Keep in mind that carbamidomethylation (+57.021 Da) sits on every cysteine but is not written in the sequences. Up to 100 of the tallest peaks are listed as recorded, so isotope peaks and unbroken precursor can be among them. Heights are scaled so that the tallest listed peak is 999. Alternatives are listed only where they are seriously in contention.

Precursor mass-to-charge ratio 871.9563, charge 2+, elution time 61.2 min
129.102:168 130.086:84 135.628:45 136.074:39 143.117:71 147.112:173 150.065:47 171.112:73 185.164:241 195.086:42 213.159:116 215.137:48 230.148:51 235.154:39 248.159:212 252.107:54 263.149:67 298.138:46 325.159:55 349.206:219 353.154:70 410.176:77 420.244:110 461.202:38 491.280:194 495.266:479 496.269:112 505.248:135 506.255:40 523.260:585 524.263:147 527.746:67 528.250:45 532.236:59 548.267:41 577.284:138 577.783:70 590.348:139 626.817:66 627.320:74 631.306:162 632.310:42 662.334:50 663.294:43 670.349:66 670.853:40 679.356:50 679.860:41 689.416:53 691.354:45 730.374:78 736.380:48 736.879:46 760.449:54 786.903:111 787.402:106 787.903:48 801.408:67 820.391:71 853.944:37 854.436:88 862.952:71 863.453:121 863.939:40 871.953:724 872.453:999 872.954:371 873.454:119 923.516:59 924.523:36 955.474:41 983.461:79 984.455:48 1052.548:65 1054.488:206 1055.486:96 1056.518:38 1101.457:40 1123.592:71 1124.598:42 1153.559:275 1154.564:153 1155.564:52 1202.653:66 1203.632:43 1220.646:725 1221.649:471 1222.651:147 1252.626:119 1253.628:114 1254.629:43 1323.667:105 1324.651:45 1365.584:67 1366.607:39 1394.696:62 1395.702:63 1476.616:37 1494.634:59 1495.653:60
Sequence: GITGGHPAEYAVVAATTK
How sure: 99%
Other contenders: -
Molecular formula: C77H123N21O25
Calculated mass: 1741.8999 Da
Error: -1.1 ppm
Order taken from the database: G1-I2
Fragment matches: 129.102 y1-H2O, 130.086 y1-NH3, 136.074 imm Y, 143.117 a2, 147.112 y1, 171.112 b2, 195.086 int. GH, 215.137 int. IT, 230.148 y2-H2O, 248.159 y2, 252.107 int. GGH, 298.138 int. PAE, 349.206 y3, 353.154 int. TGGH, 420.244 y4, 461.202 int. PAEY, 491.280 y5, 495.266 a6, 496.269 a6 13C, 505.248 b6-H2O, 506.255 b6-H2O 13C, 523.260 b6, 524.263 b6 13C, 527.746 b11(2+), 528.250 b11(2+) 13C, 532.236 int. PAEYA, 577.284 b12(2+), 577.783 b12(2+) 13C, 590.348 y6, 626.817 b13(2+), 627.320 b13(2+) 13C, 631.306 int. PAEYAV, 632.310 int. PAEYAV 13C, 662.334 b14(2+), 670.349 y13-H2O(2+), 670.853 y13-H2O(2+) 13C, 679.356 y13(2+), 679.860 y13(2+) 13C, 689.416 y7, 691.354 b8, 736.380 y15(2+), 736.879 y15(2+) 13C, 760.449 y8, 786.903 y16(2+), 787.402 y16(2+) 13C, 787.903 y16(2+) 13C2, 820.391 b9, 862.952 parent-H2O(2+), 863.453 parent-H2O(2+) 13C, 871.953 parent(2+), 872.453 parent(2+) 13C, 872.954 parent(2+) 13C2, 873.454 parent(2+) 13C3, 923.516 y9, 924.523 y9 13C, 983.461 b10, 1052.548 y10, 1054.488 b11, 1055.486 b11 13C, 1123.592 y11, 1124.598 y11 13C, 1153.559 b12, 1154.564 b12 13C, 1155.564 b12 13C2, 1220.646 y12, 1221.649 y12 13C, 1222.651 y12 13C2, 1252.626 b13, 1253.628 b13 13C, 1254.629 b13 13C2, 1323.667 b14, 1394.696 b15, 1395.702 b15 13C

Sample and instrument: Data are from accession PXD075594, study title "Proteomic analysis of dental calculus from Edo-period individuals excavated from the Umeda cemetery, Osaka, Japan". Experimental condition: organism: Homo sapiens; material: dental calculus (archaeological). Proteins were proteolysed with trypsin. The measurements used Q Exactive Plus as the mass spectrometer and HCD for fragmentation.